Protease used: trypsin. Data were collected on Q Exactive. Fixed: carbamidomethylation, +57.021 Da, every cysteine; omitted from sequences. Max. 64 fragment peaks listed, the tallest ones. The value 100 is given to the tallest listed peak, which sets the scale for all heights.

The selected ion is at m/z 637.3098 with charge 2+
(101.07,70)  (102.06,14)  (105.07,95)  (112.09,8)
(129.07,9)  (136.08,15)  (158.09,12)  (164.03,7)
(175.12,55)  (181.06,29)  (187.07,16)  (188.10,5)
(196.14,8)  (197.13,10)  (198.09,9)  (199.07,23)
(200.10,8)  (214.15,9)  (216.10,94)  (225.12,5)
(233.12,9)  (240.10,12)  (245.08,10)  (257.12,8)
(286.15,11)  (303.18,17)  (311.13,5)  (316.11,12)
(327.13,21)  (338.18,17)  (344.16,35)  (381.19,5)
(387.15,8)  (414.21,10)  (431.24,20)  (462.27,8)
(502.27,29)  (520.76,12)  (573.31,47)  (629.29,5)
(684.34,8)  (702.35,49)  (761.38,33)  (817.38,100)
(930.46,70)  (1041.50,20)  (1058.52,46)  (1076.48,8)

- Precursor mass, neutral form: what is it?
  1272.605 Da, from (m/z − 1.00728) × 2.

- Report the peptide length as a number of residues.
  11 amino acid residues.

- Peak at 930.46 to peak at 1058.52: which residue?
  The residue matching the gap of 128.06 is glutamine (Q), residue mass 128.06.

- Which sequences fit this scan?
  SQQLDEAAQQR
ID confidence: confident
Runners-up: none

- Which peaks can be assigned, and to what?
  175.12 is y1, 303.18 is y2, 431.24 is y3, 502.27 is y4, 573.31 is y5, 702.35 is y6, 817.38 is y7, 930.46 is y8, 1058.52 is y9, 216.10 is b2, 344.16 is b3, 158.09 is y1-NH3, 286.15 is y2-NH3, 414.21 is y3-NH3, 684.34 is y6-H2O, 1041.50 is y9-NH3, 520.76 is y9-H2O²⁺, 198.09 is b2-H2O, 199.07 is b2-NH3, 327.13 is b3-NH3, 188.10 is a2, 200.10 is internal AQ, 245.08 is internal DE, 257.12 is internal QQ, 316.11 is internal DEA, 387.15 is internal DEAA, 101.07 is imm Q, 102.06 is imm E, 112.09 is imm R-NH3

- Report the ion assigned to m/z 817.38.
  m/z 817.38, ion y7, the last 7 residues (DEAAQQR), charge 1+.